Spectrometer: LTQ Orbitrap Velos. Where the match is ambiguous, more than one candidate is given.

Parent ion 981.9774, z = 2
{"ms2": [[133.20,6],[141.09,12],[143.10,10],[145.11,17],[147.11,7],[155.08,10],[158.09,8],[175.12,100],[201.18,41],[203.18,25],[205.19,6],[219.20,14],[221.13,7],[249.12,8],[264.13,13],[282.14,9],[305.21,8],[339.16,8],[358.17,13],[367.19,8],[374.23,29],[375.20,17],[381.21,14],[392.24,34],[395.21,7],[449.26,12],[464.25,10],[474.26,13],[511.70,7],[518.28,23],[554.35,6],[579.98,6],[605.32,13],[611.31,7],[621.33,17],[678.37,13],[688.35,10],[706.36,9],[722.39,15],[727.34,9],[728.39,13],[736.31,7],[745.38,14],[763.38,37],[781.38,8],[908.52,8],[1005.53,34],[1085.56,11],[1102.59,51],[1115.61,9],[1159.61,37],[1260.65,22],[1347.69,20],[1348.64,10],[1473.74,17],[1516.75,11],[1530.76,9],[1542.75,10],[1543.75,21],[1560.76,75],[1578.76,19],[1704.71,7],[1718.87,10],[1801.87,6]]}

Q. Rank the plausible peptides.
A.
- [+304.2054]-SGS[+79.9663]STGPPSVTFVAER: fairly confident

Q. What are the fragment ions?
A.
155.08: internal GP
158.09: y1-NH3+
175.12: y1+
221.13: internal TF-CO
249.12: internal TF
264.13: internal PPS-H2O
282.14: internal PPS
305.21: cleaved tag
339.16: internal GPPS
358.17: y3-NH3+
375.20: y3+
381.21: internal PPSV
392.24: b1+
449.26: b2+
474.26: y4+
518.28: b3-H3PO4+
605.32: b4-H3PO4+
621.33: y5+
706.36: b5-H3PO4+
722.39: y6+
763.38: b6-H3PO4+
1005.53: y9+
1085.56: y10-NH3+
1102.59: y10+
1159.61: y11+
1260.65: y12+
1347.69: y13+
1473.74: y15-H3PO4+

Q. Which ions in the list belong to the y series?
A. y1, y3, y4, y5, y6, y9, y10, y11, y12 and y13.

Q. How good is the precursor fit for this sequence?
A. We calculate m/z 981.9774, so the error is 0.0 ppm.